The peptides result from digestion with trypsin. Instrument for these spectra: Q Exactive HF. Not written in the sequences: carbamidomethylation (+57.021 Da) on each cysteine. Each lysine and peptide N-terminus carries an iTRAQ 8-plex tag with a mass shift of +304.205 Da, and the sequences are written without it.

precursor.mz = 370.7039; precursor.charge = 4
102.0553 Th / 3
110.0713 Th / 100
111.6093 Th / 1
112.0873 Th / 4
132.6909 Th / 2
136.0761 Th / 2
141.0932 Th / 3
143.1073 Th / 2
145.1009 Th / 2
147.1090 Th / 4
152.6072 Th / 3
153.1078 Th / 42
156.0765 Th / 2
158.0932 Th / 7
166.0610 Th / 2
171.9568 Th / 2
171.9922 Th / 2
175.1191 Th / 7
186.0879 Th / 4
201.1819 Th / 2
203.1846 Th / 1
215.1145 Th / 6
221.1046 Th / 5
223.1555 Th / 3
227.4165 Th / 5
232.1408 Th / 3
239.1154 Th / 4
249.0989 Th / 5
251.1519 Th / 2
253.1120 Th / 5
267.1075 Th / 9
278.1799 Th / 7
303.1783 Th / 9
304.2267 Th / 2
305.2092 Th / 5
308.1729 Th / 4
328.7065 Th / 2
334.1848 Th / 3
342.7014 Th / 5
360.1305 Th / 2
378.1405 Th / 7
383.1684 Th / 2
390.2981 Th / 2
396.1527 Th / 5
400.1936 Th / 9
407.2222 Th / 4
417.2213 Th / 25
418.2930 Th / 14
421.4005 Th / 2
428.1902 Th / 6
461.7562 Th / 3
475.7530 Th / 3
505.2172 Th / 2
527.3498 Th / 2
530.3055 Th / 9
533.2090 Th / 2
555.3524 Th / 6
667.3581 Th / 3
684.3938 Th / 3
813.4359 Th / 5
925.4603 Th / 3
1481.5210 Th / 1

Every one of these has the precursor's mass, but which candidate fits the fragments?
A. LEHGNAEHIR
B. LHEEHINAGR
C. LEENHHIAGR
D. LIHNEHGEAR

Candidate B: LHEEHINAGR.

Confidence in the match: 99%
Peak assignments: imm. H 110.0713; y4 417.2213; b1 418.2930; int(HE) 267.1075; y5 530.3055; y4-NH3 400.1936; y3 303.1783; b2++ 278.1799; y1 175.1191; int(HEE-H2O) 378.1405; y1-NH3 158.0932; b2 555.3524; y2-NH3 215.1145; int(HE-H2O) 249.0989; b4 813.4359; b3++ 342.7014; intact tag 305.2092; int(HEE) 396.1527; int(NA) 186.0879; b4++ 407.2222; int(HE-CO) 239.1154; imm. R-NH3 112.0873; y6 667.3581; y6++ 334.1848; b3 684.3938; y8 925.4603; y2 232.1408; imm. E 102.0553; int(HI-CO) 223.1555; b5++ 475.7530; a1 390.2981; int(HI) 251.1519; int(HEEH) 533.2090